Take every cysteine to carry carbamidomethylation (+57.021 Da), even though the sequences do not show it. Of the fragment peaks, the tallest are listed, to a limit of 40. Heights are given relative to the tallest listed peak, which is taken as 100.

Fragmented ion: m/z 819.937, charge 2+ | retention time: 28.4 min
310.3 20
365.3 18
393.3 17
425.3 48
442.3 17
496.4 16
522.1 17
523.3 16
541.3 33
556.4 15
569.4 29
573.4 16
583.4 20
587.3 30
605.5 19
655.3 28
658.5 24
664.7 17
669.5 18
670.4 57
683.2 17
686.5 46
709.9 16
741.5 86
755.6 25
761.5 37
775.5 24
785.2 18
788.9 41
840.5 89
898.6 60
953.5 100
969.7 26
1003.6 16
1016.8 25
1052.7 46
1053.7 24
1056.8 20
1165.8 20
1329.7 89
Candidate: KGSNSLVIVASSADYK (confidence 99%)
Mods: none | Calculated mass: 1637.8625 Da | Matched intensity: 67% | Bonds covered: 10 of 15 | Precursor neutral mass: 1637.859 Da | Residues the ladder does not order: K1-S5, Y15-K16
Explained peaks: 953.5 -> y(9), 840.5 -> y(8), 1329.7 -> b(14), 741.5 -> y(7), 898.6 -> b(9), 670.4 -> y(6), 425.3 -> y(3), 1052.7 -> y(10), 686.5 -> b(7), 587.3 -> b(6), 569.4 -> b(6)-H2O, 969.7 -> b(10), 1053.7 -> y(10) isotope, 658.5 -> a(7), 1056.8 -> b(11), 583.4 -> y(5), 310.3 -> y(2), 1165.8 -> y(11), 669.5 -> b(7)-NH3, 496.4 -> y(4)

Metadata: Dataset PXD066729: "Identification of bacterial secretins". Conditions of this sample: organism: Myxococcus xanthus; strain: DK1622; material: cell envelope. Proteolysis was carried out with trypsin. Spectra were recorded on LTQ Orbitrap Elite using CID fragmentation. Fragment masses are of low resolution, good to about 0.5 m/z.